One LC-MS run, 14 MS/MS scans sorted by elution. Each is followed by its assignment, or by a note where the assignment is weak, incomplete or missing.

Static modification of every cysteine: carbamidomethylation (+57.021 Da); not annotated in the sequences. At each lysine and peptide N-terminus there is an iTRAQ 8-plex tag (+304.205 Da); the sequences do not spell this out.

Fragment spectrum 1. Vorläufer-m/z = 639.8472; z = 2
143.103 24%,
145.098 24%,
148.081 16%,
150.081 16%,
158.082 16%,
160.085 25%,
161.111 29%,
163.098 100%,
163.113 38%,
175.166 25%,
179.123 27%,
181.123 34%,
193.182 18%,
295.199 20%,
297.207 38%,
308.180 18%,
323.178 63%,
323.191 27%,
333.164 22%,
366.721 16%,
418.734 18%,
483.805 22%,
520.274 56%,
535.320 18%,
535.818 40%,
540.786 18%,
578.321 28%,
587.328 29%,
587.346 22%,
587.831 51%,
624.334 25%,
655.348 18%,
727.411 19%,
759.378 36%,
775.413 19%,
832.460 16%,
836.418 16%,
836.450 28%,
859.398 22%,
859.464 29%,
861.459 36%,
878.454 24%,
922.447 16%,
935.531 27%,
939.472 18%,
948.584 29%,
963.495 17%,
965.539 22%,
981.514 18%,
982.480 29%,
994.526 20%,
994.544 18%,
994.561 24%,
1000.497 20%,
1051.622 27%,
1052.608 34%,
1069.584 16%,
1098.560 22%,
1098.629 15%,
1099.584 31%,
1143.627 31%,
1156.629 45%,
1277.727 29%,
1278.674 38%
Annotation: no assignments
Peptide call: none found

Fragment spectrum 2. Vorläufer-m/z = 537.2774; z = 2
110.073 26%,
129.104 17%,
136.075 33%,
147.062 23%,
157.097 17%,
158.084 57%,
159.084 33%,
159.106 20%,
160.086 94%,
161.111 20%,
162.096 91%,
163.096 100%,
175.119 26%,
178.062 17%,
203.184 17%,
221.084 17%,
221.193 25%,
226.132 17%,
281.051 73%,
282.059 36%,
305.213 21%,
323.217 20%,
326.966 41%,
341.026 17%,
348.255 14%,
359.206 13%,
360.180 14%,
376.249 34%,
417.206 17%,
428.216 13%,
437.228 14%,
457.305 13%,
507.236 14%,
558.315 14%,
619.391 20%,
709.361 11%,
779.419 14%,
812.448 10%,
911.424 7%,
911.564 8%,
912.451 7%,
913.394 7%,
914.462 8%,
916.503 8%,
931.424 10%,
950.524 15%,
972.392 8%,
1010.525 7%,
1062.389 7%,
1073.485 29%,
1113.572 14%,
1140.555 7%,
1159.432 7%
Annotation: no assignments
Peptide call: unknown

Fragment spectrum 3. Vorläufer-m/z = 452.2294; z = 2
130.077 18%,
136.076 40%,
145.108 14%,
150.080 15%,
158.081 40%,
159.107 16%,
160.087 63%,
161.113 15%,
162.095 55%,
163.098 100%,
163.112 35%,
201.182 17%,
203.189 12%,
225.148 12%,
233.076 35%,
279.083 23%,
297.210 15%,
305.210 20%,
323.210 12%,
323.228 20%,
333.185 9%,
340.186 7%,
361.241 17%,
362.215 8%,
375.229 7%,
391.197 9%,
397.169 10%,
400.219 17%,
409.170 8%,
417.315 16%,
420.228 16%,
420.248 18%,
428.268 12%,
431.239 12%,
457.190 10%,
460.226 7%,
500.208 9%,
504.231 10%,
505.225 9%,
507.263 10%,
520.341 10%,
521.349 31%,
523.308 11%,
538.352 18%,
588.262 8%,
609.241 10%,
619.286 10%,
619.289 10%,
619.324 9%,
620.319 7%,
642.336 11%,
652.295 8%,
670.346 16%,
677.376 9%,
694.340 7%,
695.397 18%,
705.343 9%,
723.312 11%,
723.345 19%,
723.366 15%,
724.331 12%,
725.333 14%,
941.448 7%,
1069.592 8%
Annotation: no assignments
Peptide call: none found

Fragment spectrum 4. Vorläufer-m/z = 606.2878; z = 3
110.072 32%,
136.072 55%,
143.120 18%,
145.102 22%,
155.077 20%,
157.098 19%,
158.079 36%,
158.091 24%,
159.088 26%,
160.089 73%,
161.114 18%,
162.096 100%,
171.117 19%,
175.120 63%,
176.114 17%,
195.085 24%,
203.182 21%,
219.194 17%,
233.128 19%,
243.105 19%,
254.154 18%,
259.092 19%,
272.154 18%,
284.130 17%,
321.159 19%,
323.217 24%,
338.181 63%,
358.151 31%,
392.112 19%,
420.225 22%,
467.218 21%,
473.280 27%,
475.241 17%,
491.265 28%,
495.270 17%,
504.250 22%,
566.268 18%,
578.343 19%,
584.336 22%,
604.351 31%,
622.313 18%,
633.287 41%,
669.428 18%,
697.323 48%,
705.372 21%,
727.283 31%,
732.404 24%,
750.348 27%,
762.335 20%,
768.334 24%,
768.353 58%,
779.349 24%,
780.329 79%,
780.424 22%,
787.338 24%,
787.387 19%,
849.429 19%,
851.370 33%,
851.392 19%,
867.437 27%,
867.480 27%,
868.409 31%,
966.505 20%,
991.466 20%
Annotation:
ion	m/z
y1 +R	175.120
y2 +Y	338.181
y3 +H	475.241
y4 +F	622.313
y1-NH3	158.091
y2-NH3	321.159
y7-H2O^2+	467.218
Imm-H	110.072
Peptide call: EEM(+15.99)RNNTFHYR [30%]

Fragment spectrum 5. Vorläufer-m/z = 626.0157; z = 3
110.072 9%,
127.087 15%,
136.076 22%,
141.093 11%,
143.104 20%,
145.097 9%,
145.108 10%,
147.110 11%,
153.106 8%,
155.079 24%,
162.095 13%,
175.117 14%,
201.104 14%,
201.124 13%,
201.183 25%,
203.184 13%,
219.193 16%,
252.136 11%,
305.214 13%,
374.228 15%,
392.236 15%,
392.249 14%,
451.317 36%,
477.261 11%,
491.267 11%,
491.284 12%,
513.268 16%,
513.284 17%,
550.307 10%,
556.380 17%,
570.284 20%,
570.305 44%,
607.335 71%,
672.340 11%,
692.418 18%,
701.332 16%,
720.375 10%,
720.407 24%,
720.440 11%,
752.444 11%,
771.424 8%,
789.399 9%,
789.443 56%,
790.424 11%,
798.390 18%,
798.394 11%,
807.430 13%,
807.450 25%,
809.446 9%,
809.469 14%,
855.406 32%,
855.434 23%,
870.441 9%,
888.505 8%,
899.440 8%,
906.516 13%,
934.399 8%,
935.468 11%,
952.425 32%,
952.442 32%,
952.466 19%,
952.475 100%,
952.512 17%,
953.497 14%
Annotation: no assignments
Peptide call: no confident match

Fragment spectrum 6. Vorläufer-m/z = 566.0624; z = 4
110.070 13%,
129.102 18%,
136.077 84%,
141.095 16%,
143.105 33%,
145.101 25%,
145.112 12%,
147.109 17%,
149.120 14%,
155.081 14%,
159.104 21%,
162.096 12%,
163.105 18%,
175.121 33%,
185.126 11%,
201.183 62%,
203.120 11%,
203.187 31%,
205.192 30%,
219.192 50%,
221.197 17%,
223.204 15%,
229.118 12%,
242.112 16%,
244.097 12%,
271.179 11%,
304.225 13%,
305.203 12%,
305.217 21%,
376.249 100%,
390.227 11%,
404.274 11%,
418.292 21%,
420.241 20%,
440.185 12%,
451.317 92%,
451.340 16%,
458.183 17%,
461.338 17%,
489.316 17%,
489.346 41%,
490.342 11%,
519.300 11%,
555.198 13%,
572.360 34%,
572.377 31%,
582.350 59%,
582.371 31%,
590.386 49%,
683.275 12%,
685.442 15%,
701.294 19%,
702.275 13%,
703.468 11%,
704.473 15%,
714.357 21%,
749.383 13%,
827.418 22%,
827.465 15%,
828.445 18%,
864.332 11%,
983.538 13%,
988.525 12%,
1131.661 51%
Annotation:
ion	m/z
y1 +K	451.317
y2 +M	582.350
b1 +A	376.249
b3 +LT	590.386
b4 +L	703.468
y12-H2O^2+	827.418
b3-H2O	572.377
b4-H2O	685.442
a2	461.338
PGS internal	242.112
Imm-Y	136.077
Peptide call: ALTLPGSSENEYIMK [65%]

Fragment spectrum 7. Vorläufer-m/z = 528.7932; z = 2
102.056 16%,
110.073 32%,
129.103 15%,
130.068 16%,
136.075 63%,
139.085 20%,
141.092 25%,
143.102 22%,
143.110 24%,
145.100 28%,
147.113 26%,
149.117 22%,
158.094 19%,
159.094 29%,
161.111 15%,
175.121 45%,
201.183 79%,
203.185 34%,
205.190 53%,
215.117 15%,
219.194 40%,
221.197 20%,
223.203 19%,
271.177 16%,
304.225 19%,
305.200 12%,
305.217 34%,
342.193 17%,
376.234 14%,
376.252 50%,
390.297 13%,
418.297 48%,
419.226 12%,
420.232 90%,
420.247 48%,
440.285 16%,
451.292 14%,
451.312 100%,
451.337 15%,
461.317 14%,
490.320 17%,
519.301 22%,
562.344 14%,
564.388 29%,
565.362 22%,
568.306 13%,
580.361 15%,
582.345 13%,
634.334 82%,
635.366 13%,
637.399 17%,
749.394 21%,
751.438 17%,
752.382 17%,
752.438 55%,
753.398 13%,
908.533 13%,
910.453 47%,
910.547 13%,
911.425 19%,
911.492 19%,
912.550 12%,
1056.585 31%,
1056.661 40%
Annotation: no assignments
Peptide call: unidentified

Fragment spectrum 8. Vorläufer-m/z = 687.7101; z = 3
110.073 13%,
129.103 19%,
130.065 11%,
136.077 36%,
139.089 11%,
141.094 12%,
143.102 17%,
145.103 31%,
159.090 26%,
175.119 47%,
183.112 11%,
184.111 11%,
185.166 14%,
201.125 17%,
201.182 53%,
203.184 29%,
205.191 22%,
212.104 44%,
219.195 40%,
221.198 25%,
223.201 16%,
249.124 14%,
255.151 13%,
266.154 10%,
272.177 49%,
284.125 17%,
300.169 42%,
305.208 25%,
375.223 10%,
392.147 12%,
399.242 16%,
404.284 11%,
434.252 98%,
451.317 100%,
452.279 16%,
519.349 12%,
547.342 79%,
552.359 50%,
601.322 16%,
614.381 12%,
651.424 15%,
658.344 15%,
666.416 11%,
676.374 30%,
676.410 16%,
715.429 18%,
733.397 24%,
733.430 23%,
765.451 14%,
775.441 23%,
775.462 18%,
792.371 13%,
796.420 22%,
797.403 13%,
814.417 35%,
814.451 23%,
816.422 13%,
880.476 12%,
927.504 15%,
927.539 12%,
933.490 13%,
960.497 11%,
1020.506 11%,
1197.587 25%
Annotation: no assignments
Peptide call: no peptide assigned

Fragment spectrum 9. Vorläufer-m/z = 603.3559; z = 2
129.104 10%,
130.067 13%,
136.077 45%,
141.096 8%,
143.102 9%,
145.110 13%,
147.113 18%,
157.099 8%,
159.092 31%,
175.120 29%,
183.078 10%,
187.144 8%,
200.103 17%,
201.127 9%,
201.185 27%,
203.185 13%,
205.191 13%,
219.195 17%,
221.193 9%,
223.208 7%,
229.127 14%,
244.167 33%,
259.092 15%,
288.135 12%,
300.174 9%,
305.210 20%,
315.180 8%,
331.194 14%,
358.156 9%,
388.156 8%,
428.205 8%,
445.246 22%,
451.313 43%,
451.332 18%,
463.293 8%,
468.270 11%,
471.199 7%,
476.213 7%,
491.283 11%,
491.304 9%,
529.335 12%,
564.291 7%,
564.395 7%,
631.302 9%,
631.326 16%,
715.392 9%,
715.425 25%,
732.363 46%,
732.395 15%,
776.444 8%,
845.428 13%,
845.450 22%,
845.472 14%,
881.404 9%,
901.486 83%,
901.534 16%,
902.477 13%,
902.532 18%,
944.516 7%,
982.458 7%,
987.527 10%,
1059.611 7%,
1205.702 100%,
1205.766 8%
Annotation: no assignments
Peptide call: no reliable match

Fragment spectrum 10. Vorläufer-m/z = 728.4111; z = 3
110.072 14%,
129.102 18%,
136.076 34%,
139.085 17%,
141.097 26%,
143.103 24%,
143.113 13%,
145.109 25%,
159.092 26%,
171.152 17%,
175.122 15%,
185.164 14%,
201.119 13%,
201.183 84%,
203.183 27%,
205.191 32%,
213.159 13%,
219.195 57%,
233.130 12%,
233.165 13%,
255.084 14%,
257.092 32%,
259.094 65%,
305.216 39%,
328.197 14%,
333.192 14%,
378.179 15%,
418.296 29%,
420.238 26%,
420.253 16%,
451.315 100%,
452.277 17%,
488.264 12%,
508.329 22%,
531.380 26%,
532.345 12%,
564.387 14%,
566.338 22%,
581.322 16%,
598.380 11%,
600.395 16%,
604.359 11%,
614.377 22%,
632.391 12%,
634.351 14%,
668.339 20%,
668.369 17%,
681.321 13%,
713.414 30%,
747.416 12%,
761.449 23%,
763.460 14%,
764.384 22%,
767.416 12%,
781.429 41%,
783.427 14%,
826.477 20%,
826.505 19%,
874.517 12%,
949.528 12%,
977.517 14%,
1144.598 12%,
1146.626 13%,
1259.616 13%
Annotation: no assignments
Peptide call: no peptide assigned

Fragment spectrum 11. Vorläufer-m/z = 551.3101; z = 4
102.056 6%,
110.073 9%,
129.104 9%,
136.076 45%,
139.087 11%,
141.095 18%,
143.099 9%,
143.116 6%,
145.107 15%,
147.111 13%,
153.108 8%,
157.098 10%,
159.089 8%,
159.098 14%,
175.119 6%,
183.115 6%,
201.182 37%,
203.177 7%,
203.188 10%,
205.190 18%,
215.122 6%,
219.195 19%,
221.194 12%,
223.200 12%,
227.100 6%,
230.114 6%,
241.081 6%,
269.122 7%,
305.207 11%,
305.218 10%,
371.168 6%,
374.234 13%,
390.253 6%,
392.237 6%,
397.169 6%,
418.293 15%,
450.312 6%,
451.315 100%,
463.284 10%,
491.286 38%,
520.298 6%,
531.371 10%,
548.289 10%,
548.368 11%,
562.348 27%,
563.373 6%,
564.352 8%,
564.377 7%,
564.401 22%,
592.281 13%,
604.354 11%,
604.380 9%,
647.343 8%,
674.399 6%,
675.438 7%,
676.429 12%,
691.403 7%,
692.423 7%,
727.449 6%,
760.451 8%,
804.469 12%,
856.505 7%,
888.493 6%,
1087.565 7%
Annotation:
ion	m/z
y1 +K	451.315
y2 +L	564.401
y3 +Y	727.449
y4 +E	856.505
b1 +W	491.286
b2 +I	604.380
b3 +S	691.403
b7-H2O	1087.565
Imm-E	102.056
Imm-Y	136.076
Imm-W	159.089
Peptide call: WISPSETLQEYLK [85%]
Modifications: only the fixed ones
Mass error: -3.7 ppm

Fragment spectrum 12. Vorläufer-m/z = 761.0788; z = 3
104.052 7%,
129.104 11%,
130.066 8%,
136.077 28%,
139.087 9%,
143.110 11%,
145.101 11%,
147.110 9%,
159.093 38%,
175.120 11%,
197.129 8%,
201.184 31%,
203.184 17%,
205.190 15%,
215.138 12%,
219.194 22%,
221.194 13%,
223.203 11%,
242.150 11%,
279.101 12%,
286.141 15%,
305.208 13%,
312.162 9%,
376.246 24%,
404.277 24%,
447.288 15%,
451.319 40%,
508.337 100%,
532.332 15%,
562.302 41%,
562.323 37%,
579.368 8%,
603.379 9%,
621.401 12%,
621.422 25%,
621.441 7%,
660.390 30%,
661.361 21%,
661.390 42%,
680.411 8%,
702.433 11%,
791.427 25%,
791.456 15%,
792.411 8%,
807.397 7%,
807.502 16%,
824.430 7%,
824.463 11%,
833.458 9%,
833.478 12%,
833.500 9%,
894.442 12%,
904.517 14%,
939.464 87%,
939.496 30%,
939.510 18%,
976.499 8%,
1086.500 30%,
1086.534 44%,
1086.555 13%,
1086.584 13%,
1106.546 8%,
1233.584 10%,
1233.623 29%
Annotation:
ion	m/z
y1 +K	451.319
y2 +G	508.337
y3 +I	621.422
y4 +W	807.502
b1 +A	376.246
b2 +A	447.288
b3 +D	562.323
b4 +V	661.390
b5 +Y	824.430
b6 +D	939.464
b7 +F	1086.534
b8 +F	1233.623
LQ internal	242.150
ADV internal	286.141
Imm-Y	136.077
Imm-W	159.093
Peptide call: AADVYDFFLQWIGK [90%]
Modifications: only the fixed ones
Mass error: -11.3 ppm

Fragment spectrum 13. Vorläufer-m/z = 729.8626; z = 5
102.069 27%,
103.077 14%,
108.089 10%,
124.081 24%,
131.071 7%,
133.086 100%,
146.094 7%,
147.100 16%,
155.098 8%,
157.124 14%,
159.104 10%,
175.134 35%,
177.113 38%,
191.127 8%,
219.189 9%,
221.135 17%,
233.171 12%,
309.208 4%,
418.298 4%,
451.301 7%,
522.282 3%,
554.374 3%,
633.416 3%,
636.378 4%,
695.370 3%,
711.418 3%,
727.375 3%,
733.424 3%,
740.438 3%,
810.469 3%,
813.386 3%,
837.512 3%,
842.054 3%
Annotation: no assignments
Peptide call: unassigned

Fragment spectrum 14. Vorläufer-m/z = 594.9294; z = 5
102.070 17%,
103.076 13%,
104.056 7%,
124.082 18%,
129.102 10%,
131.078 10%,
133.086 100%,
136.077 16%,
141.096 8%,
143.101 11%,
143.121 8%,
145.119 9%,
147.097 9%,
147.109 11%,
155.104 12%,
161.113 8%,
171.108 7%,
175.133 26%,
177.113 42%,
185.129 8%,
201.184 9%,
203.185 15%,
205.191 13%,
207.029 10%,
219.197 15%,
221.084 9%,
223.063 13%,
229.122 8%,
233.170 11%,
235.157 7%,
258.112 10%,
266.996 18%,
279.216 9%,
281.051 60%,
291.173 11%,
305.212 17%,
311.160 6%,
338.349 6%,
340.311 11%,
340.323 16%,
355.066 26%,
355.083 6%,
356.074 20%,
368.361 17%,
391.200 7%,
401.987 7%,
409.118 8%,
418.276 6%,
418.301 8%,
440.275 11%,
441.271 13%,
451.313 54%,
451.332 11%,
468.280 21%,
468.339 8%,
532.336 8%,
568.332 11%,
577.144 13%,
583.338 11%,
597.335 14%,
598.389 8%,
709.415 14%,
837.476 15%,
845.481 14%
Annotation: no assignments
Peptide call: no reliable match

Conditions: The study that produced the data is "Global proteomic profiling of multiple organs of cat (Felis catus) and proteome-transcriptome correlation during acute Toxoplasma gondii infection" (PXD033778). Species of origin: Felis catus. Sample conditions: time: 7 days post-infection. Proteolytic enzyme: trypsin. Which instrument? TripleTOF 5600.